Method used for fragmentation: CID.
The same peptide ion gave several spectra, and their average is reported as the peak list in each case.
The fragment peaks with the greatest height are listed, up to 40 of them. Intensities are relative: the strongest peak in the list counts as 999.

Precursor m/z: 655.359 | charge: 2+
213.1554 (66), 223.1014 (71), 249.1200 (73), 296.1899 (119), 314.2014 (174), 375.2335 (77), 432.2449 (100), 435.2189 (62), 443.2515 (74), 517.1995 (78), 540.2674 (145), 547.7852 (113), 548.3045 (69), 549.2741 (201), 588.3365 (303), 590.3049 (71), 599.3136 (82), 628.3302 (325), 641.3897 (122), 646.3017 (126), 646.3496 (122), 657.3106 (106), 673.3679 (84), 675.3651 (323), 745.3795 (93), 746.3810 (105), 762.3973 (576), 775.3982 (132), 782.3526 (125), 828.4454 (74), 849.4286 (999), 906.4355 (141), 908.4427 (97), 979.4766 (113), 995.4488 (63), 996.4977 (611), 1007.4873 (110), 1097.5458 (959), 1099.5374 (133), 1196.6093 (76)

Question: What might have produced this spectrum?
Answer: IVTFSSSGVGSLR (prob. 99%)

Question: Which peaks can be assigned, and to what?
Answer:
213.1554 → b2
249.1200 → int. TF
296.1899 → b3-H2O
314.2014 → b3
375.2335 → y3
432.2449 → y4
435.2189 → int. VTFS
443.2515 → b4-H2O
540.2674 → y11-H2O 2+
548.3045 → b5
549.2741 → y11 2+
588.3365 → y6
590.3049 → y12-NH3 2+
646.3496 → parent-H2O 2+
675.3651 → y7
745.3795 → y8-NH3
762.3973 → y8
849.4286 → y9
979.4766 → y10-NH3
996.4977 → y10
1097.5458 → y11
1196.6093 → y12